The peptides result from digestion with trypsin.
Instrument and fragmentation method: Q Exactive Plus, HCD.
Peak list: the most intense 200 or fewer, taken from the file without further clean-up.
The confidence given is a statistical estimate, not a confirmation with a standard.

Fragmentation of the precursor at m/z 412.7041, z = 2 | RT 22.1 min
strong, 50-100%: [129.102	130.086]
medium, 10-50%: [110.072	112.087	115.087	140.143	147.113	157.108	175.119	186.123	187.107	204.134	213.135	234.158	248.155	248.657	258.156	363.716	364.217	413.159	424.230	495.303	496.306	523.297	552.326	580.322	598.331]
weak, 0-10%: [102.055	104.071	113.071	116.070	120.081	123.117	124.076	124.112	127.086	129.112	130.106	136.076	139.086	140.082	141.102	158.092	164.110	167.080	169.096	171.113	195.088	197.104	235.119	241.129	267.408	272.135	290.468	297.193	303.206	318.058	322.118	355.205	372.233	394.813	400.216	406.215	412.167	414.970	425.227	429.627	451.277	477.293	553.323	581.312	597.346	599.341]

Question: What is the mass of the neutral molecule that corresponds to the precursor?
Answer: (m/z − 1.00728) × 2 = 823.394 Da.

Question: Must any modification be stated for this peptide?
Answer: Affirmative: phosphorylation on S4.

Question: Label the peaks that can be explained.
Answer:
mz,ion
147.113,y1
204.134,y2
303.206,y3
258.156,b2
355.205,b3
129.102,y1-H2O
130.086,y1-NH3
186.123,y2-H2O
187.107,y2-NH3
241.129,b2-NH3
424.230,b4-H3PO4
523.297,b5-H3PO4
580.322,b6-H3PO4
129.112,a1
363.716,parent-H3PO4++
112.087,Imm-R-NH3
130.106,y1-H2O 13C
364.217,parent-H3PO4++ 13C

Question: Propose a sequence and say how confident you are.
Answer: RTPS[Phospho]VGK
Chance of being right: 98%